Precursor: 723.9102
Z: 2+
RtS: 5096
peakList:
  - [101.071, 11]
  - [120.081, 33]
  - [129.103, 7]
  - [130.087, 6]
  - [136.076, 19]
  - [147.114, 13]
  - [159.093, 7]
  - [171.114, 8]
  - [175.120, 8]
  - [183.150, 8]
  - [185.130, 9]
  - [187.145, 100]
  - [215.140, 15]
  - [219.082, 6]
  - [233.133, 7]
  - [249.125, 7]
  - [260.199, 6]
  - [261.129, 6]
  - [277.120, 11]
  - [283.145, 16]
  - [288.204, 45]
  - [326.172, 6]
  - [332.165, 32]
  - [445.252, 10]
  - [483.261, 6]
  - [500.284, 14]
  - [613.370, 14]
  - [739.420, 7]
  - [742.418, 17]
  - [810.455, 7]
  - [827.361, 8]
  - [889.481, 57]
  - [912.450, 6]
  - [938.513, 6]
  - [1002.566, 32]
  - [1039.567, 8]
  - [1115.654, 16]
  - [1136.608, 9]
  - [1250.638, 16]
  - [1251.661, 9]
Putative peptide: IAM[+15.9949]LLFEIPDIR
Probability: 0.99
Error: +7.3 ppm
Matched intensity: 54%
Cleavages seen: 9 of 11
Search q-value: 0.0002
Observed mass: 1445.806 Da
Residues whose order the peaks leave open: I1-A2, P9-D10
Peak labels:
imm(F)	120.081
y1	175.120
b2	185.130
internal AM[+15.9949]	219.082
internal M[+15.9949]L-CO	233.133
internal FE-CO	249.125
internal M[+15.9949]L	261.129
internal FE	277.120
y2	288.204
internal IPD	326.172
b3	332.165
b4	445.252
y4-NH3	483.261
y4	500.284
y5	613.370
y6	742.418
y7	889.481
y8	1002.566
y9	1115.654

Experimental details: Organism: Saccharomyces cerevisiae. Sample details: material: mitochondria; genotype: wild type; method: Orbitrap Exploris 480, DDA positive mode. Proteolytic enzyme: trypsin. The peptide ions were fragmented by HCD.